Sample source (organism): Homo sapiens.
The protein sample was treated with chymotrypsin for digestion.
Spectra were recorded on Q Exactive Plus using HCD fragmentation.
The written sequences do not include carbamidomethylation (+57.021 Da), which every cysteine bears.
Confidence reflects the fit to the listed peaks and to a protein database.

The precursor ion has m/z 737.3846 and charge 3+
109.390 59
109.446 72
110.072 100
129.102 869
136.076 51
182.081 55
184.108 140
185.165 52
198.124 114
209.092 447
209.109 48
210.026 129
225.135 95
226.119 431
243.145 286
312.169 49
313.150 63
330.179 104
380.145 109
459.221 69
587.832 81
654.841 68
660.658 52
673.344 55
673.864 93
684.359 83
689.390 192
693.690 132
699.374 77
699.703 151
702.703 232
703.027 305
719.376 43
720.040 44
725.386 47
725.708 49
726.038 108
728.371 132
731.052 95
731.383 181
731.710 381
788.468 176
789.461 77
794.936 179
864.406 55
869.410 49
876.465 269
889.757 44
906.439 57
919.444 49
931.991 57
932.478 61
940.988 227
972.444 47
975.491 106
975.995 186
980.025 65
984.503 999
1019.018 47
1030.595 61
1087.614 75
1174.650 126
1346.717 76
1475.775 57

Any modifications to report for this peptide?
No, none.

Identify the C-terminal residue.
Leucine or isoleucine, written L/I.

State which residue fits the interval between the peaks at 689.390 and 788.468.
That is a gap of 99.078, so it matches valine (V) (residue mass 99.068).

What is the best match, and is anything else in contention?
NKSEYIETASGNKVSRQSVL
Chance of being right: 0.99

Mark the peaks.
984.503 y18^2 | 226.119 b2-17 | 731.710 p-17^3 | 243.145 b2 | 876.465 y16^2 | 940.988 y17^2 | 689.390 y6 | 975.995 y18-17^2 | 731.383 p-18^3 | 794.936 y15^2 | 788.468 y7 | 699.703 y19^3+i | 1174.650 y11 | 380.145 int(SEY) | 975.491 y18-18^2 | 330.179 b3 | 225.135 b2-18 | 673.864 y13^2 | 587.832 y11^2 | 699.374 y19^3 | 1346.717 y13 | 1087.614 y10 | 459.221 b4 | 313.150 b3-17 | 1030.595 y9 | 932.478 y17-17^2 | 1475.775 y14 | 931.991 y17-18^2 | 864.406 b7 | 136.076 imm(Y) | 312.169 b3-18